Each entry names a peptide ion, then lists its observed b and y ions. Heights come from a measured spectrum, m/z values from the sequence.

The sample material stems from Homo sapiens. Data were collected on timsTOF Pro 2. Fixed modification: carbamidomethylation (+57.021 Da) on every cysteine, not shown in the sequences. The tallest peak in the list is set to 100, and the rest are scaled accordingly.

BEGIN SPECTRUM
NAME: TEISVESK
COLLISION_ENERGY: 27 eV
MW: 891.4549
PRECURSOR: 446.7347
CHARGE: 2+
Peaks
231.098: 60 b2
234.145: 50 y2
344.182: 27 b3
363.187: 24 y3
462.256: 34 y4
549.288: 72 y5
662.372: 100 y6
791.415: 42 y7
END SPECTRUM

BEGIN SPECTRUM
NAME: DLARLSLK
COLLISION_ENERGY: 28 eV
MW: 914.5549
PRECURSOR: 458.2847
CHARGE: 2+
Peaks
229.118: 38 b2
260.197: 60 y2
300.155: 54 b3
347.229: 23 y3
456.257: 27 b4
460.313: 31 y4
569.341: 92 b5
616.414: 55 y5
656.373: 71 b6
687.451: 79 y6
769.457: 100 b7
800.535: 29 y7
END SPECTRUM

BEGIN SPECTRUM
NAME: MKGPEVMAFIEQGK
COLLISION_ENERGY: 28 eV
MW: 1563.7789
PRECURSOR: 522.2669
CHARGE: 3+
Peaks
332.193: 18 y3
461.235: 64 y4
462.236: 35 y8++
543.260: 26 b5
574.320: 44 y5
617.304: 26 b11++
642.328: 47 b6
709.844: 40 b13++
717.376: 66 y13++
721.388: 31 y6
773.368: 100 b7
792.425: 69 y7
844.406: 9 b8
923.466: 25 y8
991.474: 33 b9
1022.534: 24 y9
1104.558: 12 b10
1151.577: 12 y10
END SPECTRUM